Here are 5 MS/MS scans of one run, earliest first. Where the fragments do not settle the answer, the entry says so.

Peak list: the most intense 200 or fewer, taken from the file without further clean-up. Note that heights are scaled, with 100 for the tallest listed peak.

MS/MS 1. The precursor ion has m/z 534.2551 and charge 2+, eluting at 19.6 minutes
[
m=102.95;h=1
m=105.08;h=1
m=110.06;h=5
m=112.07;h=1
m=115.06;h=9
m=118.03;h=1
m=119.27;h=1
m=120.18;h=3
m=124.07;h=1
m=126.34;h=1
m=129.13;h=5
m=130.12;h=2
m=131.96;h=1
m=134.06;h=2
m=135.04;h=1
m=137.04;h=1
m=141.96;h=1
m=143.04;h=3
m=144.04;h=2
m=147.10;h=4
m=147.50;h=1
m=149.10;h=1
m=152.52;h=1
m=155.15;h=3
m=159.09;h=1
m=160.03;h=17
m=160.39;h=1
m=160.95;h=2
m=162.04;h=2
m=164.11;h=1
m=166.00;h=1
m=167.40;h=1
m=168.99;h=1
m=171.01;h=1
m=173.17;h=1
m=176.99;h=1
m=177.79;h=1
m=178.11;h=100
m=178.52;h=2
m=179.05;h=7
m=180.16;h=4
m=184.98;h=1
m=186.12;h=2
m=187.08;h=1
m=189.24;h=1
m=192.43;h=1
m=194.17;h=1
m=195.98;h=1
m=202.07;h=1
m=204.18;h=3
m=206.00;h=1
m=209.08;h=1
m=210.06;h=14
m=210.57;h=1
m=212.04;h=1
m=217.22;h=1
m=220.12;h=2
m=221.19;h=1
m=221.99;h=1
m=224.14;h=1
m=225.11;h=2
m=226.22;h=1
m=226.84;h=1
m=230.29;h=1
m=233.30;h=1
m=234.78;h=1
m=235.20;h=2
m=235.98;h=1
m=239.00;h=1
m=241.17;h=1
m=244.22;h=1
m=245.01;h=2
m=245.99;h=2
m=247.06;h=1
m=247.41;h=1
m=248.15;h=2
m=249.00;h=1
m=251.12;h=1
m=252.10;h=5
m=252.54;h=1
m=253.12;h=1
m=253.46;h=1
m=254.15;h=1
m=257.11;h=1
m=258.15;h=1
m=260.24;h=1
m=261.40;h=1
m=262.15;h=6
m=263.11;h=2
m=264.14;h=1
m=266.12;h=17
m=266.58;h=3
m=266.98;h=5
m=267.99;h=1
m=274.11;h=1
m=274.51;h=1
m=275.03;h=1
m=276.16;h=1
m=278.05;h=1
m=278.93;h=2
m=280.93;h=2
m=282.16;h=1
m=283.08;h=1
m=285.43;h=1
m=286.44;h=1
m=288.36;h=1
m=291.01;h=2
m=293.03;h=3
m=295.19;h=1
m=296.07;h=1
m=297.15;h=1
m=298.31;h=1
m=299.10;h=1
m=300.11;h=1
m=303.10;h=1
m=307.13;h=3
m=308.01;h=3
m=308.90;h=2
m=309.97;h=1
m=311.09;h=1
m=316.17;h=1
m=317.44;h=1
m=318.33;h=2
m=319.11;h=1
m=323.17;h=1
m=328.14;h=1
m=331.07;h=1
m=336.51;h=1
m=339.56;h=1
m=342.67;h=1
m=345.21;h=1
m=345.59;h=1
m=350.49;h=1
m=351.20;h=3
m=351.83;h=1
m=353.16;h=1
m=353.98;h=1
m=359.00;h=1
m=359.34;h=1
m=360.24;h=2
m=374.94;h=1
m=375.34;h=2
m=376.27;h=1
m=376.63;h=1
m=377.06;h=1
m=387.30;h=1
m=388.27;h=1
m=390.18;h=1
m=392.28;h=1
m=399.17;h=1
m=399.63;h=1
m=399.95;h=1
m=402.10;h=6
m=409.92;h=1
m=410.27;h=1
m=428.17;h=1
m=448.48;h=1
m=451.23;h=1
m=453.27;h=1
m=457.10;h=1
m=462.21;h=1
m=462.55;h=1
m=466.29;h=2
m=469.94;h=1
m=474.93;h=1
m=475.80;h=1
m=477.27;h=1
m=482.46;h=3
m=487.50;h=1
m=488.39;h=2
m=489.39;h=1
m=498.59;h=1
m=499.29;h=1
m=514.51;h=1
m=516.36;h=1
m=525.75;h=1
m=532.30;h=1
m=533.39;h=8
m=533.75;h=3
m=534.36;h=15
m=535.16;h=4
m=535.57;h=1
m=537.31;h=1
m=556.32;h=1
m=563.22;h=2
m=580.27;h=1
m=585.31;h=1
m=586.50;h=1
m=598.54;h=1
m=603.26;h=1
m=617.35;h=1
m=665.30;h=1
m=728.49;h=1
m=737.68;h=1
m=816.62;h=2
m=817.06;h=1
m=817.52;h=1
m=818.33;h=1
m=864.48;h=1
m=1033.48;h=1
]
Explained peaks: y1+ +K = 147.10, y2+ +G = 204.18, y3+ +F = 351.20, b2+ +NH = 252.10, y1-H2O+ = 129.13, b2-NH3+ = 235.20, imm. H = 110.06, imm. F = 120.18
Candidates, best first:
  NHAQEHFGK, probability 0.90
Precursor mass error: +1.1 ppm; Cleavages seen: 4 of 8

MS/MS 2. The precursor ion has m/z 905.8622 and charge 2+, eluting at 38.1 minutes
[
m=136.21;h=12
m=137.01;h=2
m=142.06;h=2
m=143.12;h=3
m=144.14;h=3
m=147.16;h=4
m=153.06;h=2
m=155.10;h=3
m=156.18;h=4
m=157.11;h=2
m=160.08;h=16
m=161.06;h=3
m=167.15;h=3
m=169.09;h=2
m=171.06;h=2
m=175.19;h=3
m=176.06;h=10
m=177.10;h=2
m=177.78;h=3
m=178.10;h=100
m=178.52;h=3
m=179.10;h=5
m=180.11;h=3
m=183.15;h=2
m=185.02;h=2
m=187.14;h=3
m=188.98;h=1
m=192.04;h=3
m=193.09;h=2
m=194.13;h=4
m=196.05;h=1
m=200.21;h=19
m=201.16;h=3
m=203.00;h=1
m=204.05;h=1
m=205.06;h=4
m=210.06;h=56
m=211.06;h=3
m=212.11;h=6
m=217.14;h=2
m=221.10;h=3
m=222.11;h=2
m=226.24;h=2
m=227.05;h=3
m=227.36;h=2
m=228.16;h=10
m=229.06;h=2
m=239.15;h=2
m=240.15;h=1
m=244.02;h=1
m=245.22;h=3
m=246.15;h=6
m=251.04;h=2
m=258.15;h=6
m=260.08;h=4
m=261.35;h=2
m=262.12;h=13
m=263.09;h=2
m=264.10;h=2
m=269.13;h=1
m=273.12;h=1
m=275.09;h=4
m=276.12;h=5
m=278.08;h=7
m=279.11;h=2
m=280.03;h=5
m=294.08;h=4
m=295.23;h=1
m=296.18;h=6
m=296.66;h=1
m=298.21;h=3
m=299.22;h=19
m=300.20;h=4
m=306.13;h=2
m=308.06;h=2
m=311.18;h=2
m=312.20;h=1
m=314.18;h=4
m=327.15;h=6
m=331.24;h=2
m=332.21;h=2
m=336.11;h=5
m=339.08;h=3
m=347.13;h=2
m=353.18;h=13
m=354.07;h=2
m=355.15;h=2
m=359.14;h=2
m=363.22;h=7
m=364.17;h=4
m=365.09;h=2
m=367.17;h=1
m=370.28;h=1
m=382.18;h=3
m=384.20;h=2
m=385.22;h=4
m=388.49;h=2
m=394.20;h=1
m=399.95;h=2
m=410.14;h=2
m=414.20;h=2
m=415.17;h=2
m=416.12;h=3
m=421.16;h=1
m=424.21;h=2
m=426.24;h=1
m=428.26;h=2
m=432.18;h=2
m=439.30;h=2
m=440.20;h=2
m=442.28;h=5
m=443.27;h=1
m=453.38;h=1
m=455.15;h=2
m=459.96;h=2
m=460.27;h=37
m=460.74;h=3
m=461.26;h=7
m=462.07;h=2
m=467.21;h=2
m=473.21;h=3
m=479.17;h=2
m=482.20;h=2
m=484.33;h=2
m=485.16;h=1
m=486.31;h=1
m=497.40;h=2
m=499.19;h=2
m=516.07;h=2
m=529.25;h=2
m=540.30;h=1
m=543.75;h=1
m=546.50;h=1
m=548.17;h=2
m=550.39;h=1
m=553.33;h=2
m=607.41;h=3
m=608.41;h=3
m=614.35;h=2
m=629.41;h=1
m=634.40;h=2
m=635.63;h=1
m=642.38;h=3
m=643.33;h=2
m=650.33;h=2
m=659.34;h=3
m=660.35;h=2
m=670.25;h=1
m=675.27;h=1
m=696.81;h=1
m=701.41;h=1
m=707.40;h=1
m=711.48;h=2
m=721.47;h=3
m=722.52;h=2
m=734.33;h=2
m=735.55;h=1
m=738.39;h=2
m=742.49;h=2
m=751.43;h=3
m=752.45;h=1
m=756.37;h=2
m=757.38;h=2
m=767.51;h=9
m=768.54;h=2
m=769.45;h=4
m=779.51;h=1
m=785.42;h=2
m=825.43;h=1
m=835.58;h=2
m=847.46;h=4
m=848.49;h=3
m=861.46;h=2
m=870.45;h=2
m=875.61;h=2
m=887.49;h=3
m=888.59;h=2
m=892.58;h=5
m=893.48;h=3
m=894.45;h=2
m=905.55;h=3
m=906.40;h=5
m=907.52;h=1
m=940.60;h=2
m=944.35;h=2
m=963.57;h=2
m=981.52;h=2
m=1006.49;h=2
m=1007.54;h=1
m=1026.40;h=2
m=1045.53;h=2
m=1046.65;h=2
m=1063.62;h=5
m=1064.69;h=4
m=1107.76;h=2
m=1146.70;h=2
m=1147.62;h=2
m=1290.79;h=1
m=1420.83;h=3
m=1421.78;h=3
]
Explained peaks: y1+ +K = 147.16, y2+ +E = 276.12, y3+ +S = 363.22, y4+ +P = 460.27, y5+ +F = 607.41, y6+ +N = 721.47, y7+ +N = 835.58, y10+ +GNG = 1063.62, b2+ +YY = 327.15, b3+ +G = 384.20, y2-H2O+ = 258.15, y4-H2O+ = 442.28, y10-H2O+ = 1045.53, a2+ = 299.22, y4-H2O+ 13C = 443.27, y6+ 13C = 722.52, y10-H2O+ 13C = 1046.65, y10+ 13C = 1064.69
Candidates, best first:
  YYGGC[Carbamidomethyl]M[Oxidation]GNGNNFPSEK, probability 0.99
Precursor mass error: +0.6 ppm; Cleavages seen: 10 of 15

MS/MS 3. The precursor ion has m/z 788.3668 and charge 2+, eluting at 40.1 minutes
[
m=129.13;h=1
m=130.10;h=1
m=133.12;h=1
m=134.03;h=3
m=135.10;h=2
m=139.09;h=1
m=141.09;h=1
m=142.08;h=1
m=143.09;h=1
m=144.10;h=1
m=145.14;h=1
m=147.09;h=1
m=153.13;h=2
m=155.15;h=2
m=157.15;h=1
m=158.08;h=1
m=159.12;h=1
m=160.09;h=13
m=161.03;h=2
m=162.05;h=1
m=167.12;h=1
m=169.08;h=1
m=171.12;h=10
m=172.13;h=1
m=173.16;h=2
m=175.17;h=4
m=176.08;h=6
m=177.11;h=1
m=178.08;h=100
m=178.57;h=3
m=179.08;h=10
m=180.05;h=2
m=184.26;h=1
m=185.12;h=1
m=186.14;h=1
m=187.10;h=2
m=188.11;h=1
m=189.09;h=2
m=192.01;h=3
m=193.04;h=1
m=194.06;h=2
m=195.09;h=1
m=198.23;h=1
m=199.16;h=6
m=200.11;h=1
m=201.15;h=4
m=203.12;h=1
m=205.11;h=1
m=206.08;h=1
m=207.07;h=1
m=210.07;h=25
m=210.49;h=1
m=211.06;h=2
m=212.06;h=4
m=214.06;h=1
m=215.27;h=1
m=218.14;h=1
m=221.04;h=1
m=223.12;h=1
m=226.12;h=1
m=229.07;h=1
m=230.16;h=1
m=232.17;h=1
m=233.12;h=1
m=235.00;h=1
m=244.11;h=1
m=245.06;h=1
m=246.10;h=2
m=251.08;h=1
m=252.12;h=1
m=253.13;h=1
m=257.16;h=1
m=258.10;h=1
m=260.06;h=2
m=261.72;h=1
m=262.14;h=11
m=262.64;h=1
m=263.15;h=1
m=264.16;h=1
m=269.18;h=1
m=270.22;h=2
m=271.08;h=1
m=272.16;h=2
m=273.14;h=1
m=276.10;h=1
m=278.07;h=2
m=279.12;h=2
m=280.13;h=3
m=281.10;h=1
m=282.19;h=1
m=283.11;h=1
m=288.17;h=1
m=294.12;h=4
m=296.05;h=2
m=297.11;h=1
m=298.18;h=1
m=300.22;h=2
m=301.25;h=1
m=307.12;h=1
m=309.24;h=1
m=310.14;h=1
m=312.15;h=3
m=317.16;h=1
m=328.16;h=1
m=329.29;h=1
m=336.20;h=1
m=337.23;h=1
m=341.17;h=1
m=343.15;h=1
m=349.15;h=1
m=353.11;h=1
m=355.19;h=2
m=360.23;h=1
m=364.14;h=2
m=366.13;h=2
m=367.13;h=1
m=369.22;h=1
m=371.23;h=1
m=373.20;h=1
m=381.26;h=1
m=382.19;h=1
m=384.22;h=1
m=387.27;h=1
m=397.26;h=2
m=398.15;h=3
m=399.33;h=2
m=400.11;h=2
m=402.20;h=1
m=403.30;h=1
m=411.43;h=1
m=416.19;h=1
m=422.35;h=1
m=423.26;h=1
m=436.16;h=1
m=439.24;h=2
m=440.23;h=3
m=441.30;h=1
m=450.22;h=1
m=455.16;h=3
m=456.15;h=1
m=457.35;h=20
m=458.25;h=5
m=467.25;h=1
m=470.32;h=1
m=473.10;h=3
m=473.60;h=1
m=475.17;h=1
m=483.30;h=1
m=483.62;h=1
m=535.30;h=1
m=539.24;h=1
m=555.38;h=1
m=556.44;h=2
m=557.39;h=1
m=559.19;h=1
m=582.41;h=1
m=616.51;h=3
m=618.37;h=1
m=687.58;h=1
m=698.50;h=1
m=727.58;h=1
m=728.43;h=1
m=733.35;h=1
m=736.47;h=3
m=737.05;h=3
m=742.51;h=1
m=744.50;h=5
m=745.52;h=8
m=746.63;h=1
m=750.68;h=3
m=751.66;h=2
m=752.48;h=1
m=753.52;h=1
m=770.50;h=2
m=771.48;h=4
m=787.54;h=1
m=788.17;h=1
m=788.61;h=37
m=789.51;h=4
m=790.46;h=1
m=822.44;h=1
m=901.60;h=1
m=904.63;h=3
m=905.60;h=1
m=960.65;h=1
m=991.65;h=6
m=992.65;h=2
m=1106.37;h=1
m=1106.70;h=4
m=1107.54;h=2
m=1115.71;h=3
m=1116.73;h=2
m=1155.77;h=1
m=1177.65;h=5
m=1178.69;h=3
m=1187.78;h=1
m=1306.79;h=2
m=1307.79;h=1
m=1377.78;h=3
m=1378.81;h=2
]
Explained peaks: y1+ +R = 175.17, y4+ +PQG = 457.35, y5+ +V = 556.44, y7+ +GM = 744.50, y8+ +C[Carbamidomethyl] = 904.63, y9+ +S = 991.65, y10+ +D = 1106.70, y11+ +A = 1177.65, y13+ +AE = 1377.78, b2+ +VV = 199.16, b3+ +A = 270.22, a2+ = 171.12, y4+ 13C = 458.25, y5+ 13C = 557.39, y8+ 13C = 905.60, y9+ 13C = 992.65, y10+ 13C = 1107.54, y11+ 13C = 1178.69, y13+ 13C = 1378.81
Candidates, best first:
  VVAEADSC[Carbamidomethyl]GMVPQGR, probability 0.99
Precursor mass error: +0.6 ppm; Cleavages seen: 10 of 14

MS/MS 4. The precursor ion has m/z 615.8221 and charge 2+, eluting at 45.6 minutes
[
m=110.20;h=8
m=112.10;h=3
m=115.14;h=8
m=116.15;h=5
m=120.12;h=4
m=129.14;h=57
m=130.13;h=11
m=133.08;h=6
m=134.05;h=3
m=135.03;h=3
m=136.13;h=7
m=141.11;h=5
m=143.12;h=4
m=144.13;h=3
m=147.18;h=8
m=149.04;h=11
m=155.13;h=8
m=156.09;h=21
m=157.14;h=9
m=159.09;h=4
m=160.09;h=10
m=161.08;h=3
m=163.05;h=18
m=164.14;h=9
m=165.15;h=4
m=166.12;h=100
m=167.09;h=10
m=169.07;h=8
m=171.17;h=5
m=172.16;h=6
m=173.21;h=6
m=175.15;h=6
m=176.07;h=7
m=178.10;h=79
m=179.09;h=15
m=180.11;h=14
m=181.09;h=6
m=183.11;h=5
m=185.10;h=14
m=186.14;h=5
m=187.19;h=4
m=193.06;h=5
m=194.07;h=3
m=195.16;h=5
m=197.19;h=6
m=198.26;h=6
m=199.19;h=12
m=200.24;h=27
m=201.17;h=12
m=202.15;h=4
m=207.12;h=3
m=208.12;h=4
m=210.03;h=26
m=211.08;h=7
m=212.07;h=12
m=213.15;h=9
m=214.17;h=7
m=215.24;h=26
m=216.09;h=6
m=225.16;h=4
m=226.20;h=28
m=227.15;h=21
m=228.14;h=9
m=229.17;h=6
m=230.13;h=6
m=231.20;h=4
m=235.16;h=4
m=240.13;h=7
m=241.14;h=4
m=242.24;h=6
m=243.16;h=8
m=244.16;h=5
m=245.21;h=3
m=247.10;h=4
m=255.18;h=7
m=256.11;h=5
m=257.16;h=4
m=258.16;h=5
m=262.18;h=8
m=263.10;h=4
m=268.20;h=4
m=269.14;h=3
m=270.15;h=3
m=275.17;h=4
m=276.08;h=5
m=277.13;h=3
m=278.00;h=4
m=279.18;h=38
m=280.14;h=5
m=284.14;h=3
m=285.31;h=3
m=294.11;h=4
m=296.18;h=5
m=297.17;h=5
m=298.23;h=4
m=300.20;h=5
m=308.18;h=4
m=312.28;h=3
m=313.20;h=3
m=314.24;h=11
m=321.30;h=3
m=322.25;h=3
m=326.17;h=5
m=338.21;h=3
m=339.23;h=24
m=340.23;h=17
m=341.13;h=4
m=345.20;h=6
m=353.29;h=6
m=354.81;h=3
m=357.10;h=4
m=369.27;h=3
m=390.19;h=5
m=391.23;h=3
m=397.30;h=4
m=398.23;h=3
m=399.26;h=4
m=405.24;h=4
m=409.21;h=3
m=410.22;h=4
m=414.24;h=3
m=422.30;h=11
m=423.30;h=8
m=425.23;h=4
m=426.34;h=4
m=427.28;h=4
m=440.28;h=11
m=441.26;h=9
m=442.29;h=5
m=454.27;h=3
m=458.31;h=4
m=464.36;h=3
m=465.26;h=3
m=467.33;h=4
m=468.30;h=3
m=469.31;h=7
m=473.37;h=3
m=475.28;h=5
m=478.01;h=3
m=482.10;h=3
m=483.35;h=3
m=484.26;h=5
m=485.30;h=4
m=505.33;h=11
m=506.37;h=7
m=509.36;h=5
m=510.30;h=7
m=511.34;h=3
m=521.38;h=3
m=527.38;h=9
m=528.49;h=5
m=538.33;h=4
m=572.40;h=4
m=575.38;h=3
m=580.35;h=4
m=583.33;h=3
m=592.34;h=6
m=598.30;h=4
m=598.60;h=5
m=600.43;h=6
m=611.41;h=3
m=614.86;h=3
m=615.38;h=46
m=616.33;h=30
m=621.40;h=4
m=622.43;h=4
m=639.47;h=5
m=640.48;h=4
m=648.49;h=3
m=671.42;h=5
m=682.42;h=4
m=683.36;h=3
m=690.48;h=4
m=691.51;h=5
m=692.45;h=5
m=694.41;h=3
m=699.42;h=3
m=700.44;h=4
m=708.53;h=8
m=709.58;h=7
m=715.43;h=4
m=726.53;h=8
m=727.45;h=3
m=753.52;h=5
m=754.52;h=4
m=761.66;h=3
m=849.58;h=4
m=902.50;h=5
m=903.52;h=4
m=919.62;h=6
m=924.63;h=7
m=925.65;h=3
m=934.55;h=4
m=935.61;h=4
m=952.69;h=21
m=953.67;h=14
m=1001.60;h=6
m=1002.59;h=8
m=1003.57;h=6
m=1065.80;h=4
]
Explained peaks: y1+ +M[Oxidation] = 166.12, y2+ +L = 279.18, y4+ +PE = 505.33, y5+ +S = 592.34, b2+ +KA = 200.24, b4+ +PQ = 425.23, b5+ +L = 538.33, b6+ +T = 639.47, b7+ +S = 726.53, b9+ +PE = 952.69, b7-H2O+ = 708.53, b7+ 13C = 727.45, b9+ 13C = 953.67
Candidates, best first:
  KAPQLTSPELM[Oxidation], probability 0.99
Precursor mass error: -2.4 ppm; Cleavages seen: 7 of 10

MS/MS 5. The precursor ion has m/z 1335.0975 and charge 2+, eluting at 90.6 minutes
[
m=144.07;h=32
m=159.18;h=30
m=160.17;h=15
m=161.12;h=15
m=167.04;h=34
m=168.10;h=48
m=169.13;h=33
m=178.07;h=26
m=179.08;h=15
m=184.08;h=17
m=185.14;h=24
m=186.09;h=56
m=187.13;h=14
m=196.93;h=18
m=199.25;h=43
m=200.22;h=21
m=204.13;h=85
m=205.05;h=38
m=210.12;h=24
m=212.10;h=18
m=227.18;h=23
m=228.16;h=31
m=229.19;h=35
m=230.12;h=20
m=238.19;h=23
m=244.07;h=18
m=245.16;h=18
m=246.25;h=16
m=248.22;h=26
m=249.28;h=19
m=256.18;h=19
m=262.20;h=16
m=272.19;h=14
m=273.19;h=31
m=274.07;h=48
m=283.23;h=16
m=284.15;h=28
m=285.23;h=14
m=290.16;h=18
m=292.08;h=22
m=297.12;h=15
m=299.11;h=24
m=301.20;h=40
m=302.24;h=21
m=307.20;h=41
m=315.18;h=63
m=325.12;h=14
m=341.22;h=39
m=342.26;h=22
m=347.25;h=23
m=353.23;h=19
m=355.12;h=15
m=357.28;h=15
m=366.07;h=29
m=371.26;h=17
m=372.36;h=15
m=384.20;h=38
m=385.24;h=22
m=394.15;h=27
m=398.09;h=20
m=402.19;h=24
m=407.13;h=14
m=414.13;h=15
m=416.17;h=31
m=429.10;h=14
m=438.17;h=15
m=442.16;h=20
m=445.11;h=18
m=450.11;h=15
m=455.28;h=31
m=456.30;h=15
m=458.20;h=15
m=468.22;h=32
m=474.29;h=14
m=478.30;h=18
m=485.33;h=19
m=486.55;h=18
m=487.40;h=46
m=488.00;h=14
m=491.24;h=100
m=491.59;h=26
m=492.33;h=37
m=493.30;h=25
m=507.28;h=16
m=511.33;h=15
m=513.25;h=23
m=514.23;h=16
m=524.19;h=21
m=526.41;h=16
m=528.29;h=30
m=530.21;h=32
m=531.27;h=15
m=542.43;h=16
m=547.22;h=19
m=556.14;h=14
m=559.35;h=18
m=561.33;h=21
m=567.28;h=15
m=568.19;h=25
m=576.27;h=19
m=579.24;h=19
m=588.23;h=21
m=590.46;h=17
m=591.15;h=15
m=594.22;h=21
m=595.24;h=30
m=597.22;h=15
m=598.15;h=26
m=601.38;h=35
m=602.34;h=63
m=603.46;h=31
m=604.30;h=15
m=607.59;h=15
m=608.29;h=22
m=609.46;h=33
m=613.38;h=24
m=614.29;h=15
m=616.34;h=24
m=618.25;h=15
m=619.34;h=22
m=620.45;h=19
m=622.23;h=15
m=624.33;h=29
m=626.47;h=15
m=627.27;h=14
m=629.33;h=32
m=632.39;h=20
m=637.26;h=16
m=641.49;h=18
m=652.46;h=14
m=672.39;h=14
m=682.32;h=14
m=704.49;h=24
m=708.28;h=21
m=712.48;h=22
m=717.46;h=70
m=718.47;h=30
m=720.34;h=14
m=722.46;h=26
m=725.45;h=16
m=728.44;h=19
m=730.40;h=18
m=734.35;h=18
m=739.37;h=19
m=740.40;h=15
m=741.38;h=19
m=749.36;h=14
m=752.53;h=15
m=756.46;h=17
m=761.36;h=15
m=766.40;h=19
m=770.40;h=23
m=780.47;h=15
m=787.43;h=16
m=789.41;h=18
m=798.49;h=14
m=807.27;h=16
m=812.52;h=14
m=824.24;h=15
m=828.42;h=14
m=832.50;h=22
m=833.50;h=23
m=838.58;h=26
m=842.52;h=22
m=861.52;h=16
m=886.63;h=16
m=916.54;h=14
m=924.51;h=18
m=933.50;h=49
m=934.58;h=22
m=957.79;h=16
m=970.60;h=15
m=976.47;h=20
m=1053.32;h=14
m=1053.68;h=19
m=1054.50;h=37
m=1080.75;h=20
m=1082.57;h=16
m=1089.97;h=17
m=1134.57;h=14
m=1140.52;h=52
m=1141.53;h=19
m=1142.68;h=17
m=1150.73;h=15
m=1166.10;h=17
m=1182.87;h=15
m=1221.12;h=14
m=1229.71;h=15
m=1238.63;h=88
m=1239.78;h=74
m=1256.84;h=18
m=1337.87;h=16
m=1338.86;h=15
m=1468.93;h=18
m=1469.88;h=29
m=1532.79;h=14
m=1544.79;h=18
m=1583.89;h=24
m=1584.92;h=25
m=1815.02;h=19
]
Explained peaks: y3+ +PAK = 315.18, y4+ +D[Carbamidomethyl] = 487.40, y5+ +E = 616.34, y6+ +T = 717.46, y7+ +D = 832.50, y8+ +T = 933.50, y9+ +F = 1080.75, y11+ +GT = 1238.63, y12+ +V = 1337.87, y14+ +DM = 1583.89, y16+ +C[Carbamidomethyl]A = 1815.02, b2+ +LL = 227.18, b3+ +N = 341.22, b4+ +N = 455.28, b5+ +W = 641.49, b6+ +D = 756.46, b5-NH3+ = 624.33, b6-NH3+ = 739.37, b7-NH3+ = 838.58, a2+ = 199.25, a5+ = 613.38, a6+ = 728.44, imm. W = 159.18, y6+ 13C = 718.47, y8+ 13C = 934.58, y11+ 13C = 1239.78, y12+ 13C = 1338.86, y14+ 13C = 1584.92
Candidates, best first:
  LLNNWDVC[Carbamidomethyl]ADMVGTFTDTED[Carbamidomethyl]PAK, probability 0.70
  LLNNWDVC[Carbamidomethyl]ADMVGTFTDTE[Carbamidomethyl]DPAK, probability 0.05

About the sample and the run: Digestion was done with trypsin. MS2 fragmentation method: HCD. Expect fragment mass errors of up to 0.5 m/z.